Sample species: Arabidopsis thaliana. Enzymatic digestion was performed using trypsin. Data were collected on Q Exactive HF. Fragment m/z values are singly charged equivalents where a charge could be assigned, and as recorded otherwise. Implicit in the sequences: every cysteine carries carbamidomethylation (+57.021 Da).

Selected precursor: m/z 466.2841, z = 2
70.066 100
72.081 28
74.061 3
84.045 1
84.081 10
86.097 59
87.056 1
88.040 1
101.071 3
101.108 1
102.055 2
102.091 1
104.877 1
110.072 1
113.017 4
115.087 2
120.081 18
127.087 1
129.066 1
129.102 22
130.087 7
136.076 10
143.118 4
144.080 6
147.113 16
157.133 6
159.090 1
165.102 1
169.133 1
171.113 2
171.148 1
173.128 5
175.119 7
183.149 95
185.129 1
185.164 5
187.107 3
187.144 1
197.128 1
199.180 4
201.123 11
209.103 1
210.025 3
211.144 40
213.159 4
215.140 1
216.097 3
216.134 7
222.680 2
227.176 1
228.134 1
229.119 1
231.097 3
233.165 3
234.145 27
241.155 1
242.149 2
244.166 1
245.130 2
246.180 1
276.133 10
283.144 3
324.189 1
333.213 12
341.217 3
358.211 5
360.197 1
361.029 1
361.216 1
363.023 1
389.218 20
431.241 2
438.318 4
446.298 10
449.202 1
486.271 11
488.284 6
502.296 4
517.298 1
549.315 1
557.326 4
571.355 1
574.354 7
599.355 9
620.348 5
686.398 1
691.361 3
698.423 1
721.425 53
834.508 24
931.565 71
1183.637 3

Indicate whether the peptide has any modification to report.
No, there is none to report.

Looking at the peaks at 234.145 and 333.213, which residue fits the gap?
The difference is 99.068, which corresponds to valine (V), residue mass 99.068.

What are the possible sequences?
PLFQLVSK
Conf.: 99%

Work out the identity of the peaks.
* 147.113 = y1+
* 234.145 = y2+
* 333.213 = y3+
* 446.298 = y4+
* 574.354 = y5+
* 721.425 = y6+
* 361.216 = y6++
* 834.508 = y7+
* 211.144 = b2+
* 358.211 = b3+
* 486.271 = b4+
* 599.355 = b5+
* 698.423 = b6+
* 129.102 = y1-H2O+
* 130.087 = y1-NH3+
* 216.134 = y2-H2O+
* 215.140 = y4-NH3++
* 557.326 = y5-NH3+
* 183.149 = a2+
* 931.565 = parent+
* 185.164 = internal-LV-CO
* 187.107 = internal-VS
* 213.159 = internal-LV
* 242.149 = internal-QL
* 276.133 = internal-FQ
* 341.217 = internal-QLV
* 389.218 = internal-LFQ
* 488.284 = internal-FQLV
* 70.066 = imm(P)
* 72.081 = imm(V)
* 84.045 = imm(Q-NH3)
* 84.081 = imm(K-NH3)
* 86.097 = imm(L/I)
* 101.071 = imm(Q)
* 101.108 = imm(K)
* 120.081 = imm(F)

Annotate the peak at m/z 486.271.
The peak at m/z 486.271 is the ion b4+, which here means the first 4 residues (PLFQ), charge 1+.

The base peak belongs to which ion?
m/z 70.066 is due to imm(P), that is, the immonium ion of proline.

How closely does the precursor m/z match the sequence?
The error is -0.2 ppm relative to the theoretical m/z of 466.2842.